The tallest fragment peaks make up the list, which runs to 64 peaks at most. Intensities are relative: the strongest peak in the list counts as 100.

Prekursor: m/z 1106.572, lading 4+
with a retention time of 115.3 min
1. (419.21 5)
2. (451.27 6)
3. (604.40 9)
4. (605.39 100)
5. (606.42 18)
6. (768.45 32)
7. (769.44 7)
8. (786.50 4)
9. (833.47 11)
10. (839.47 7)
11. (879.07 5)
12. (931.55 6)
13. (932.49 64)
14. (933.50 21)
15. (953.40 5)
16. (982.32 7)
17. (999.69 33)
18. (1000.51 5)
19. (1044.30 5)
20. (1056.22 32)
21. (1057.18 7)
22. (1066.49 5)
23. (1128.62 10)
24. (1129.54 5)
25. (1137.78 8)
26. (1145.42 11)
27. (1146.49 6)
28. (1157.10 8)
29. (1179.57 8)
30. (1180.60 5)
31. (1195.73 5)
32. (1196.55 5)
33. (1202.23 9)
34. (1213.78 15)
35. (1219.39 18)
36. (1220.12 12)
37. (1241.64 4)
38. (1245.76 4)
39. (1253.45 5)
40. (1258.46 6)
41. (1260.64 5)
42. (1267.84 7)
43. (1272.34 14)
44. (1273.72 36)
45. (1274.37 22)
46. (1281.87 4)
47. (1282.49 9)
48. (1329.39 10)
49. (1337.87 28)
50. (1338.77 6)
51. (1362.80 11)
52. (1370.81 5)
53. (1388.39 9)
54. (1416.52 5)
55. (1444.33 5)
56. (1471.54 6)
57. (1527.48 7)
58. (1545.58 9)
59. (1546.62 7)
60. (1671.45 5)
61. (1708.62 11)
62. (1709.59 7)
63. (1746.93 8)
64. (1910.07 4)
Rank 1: [TMTpro]-NPFGLVPVLENSQGQLIYESAITC[Carbamidomethyl]EYLDEAYPGK[TMTpro] [probable, 90%]
Modified residues: a TMTpro tag on the N-terminus, carbamidomethylation on C24 and a TMTpro tag on K34; Calculated monoisotopic mass: 4422.2591 Da; Intensity explained: 64%; Backbone bonds with an ion: 18 of 33; Protein: Glutathione S-transferase omega-1 (GSTO1, P78417); Residues: 67-100; Organism: Homo sapiens; Observed mass: 4422.259 Da; Stretches of unproven order: P2-L5, P7-V8, N11-Q13, G14-L16, A21-I22, C24-E29, P32-G33
Fragment matches: 419.21 -> b1, 451.27 -> y1, 605.39 -> y3, 606.42 -> y3 13C, 768.45 -> y4, 769.44 -> y4 13C, 833.47 -> b5, 839.47 -> y5, 932.49 -> b6, 933.50 -> b6 13C, 999.69 -> b16²⁺, 1056.22 -> b17²⁺, 1066.49 -> y7-NH3, 1128.62 -> b8, 1129.54 -> b8 13C, 1137.78 -> b18²⁺, 1157.10 -> y17²⁺, 1179.57 -> y8-NH3, 1180.60 -> y8-NH3 13C, 1202.23 -> b19²⁺, 1213.78 -> y18²⁺ or a9, 1241.64 -> b9, 1245.76 -> b20²⁺, 1272.34 -> b21-H2O²⁺, 1337.87 -> b22²⁺, 1362.80 -> y21²⁺, 1370.81 -> b10, 1388.39 -> b23²⁺, 1527.48 -> y24²⁺, 1910.07 -> b31²⁺

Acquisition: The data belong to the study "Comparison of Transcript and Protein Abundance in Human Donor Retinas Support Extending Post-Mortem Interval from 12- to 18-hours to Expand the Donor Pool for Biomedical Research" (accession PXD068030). Organism(s): Homo sapiens. Retina punches were lysed in SDS/TEAB by bead beating and sonication, then S-Trap trypsin digested and TMTpro 16-plex labelled. The mixture was split into 20 online high-pH fractions, then run on low-pH 140-min RP LC on an Orbitrap Eclipse with SPS-MS3. The protease used was trypsin. MS instrument: Orbitrap Eclipse | fragmentation: CID. Fragment tolerance: 0.5 m/z.